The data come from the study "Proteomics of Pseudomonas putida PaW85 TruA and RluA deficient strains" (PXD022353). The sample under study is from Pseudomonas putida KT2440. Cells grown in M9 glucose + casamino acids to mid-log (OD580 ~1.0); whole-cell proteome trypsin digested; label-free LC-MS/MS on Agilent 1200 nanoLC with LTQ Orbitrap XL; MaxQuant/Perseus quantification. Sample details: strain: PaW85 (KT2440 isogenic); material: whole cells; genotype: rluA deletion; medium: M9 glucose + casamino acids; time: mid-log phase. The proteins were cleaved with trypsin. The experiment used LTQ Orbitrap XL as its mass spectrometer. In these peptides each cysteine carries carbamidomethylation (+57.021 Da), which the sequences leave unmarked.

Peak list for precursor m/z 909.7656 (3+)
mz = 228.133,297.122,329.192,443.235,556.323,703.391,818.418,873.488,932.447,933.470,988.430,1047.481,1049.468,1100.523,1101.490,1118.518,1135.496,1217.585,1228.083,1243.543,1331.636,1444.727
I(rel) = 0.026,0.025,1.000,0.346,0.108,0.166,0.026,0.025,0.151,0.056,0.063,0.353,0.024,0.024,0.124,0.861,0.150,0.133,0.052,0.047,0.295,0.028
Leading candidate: TSNPNSATSQFFINVADNDFLNPGR picked at isotope +1 90%
Molecular formula: C118H176N34O41 | Calculated monoisotopic mass: 2725.2732 Da | Matched intensity: 94% | Residues whose order the peaks leave open: T1-Q10, P23-R25
Peaks accounted for: int. IN 228.133; y3+ 329.192; y4+ 443.235; y5+ 556.323; y6+ 703.391; y7+ 818.418; y8+ 932.447; b10+ 988.430; y9+ 1047.481; y10-H2O+ 1100.523; y10-NH3+ 1101.490; y10+ 1118.518; b11+ 1135.496; y11+ 1217.585; y12+ 1331.636; y13+ 1444.727